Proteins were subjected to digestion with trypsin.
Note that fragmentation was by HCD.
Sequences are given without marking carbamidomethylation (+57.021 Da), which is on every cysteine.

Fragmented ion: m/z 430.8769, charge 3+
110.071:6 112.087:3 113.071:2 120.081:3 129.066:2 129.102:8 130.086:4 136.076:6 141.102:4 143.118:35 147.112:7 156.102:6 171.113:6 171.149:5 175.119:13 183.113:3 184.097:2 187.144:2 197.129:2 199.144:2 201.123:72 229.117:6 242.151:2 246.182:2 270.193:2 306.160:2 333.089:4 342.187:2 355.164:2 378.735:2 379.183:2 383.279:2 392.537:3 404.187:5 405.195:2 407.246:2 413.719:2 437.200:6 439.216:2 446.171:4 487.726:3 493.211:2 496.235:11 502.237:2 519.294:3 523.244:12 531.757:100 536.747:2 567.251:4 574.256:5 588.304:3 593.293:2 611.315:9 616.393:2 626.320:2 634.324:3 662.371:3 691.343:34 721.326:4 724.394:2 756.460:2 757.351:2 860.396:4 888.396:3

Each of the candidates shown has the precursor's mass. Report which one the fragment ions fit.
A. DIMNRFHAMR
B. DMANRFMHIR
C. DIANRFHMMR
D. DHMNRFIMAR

C, sequence DIANRFHMMR. In terms of matched b and y ions, the counts are 5 for A, 2 for B, 10 for C and 3 for D.

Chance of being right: 99%
Ion assignments: 110.071: immonium H, 112.087: immonium R-NH3, 120.081: immonium F, 175.119: y1, 201.123: a2, 229.117: b2, 306.160: y2, 342.187: int(ANR), 392.537: y9³⁺, 437.200: y3, 439.216: y6²⁺, 487.726: y7-NH3²⁺, 496.235: y7²⁺, 523.244: y8-NH3²⁺, 531.757: y8²⁺, 574.256: y4, 588.304: y9²⁺, 721.326: y5, 860.396: y6-NH3